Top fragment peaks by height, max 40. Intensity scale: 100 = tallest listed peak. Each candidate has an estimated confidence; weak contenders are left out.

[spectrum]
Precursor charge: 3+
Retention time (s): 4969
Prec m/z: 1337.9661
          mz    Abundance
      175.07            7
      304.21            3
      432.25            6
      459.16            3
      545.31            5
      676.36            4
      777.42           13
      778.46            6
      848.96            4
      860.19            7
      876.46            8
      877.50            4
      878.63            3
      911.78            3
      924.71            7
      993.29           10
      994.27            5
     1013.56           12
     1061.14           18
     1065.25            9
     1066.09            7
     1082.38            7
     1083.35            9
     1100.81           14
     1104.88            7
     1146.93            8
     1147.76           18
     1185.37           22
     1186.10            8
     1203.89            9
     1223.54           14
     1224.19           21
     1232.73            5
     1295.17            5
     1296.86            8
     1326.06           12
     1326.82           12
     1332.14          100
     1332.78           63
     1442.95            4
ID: EVDDLEQWIAEREVVAGSHELGQDYEHVTMLQER via the M+1 peak [0.75]; else EVDDLEQWIAEREVVAGSHELGQ[Deamidated]DYEHVTMLQER [0.10]; else other [0.15]
Fragment annotation (first sequence): 175.07 = y1, 304.21 = y2, 432.25 = y3, 459.16 = b4, 545.31 = y4, 676.36 = y5, 777.42 = y6, 778.46 = y6 isotope, 860.19 = y14²⁺, 876.46 = y7, 877.50 = y7 isotope, 924.71 = y15²⁺, 993.29 = y16²⁺, 1013.56 = y8, 1065.25 = y18²⁺, 1082.38 = b19²⁺, 1100.81 = y19²⁺, 1146.93 = b20²⁺, 1185.37 = y30³⁺, 1203.89 = b21²⁺

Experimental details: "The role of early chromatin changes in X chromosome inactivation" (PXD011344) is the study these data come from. The sample material stems from Mus musculus. Nuclear extracts, anti-FLAG M2 magnetic bead IP, on-bead trypsin/LysC digestion, C18 StageTip desalting; nano-LC on 50 cm C18 column, 100 min gradient, Orbitrap Fusion with HCD fragmentation and ion trap MS2; label-free quantification. The sample: strain: TX1072 female embryonic stem cell line or derived clone; material: embryonic stem cell nuclear extract; extract: anti-FLAG immunoprecipitation, on-bead digest. The proteins had been digested by trypsin. Which instrument and fragmentation? Orbitrap Fusion and HCD. MS2 resolution: low (0.5 m/z tolerance).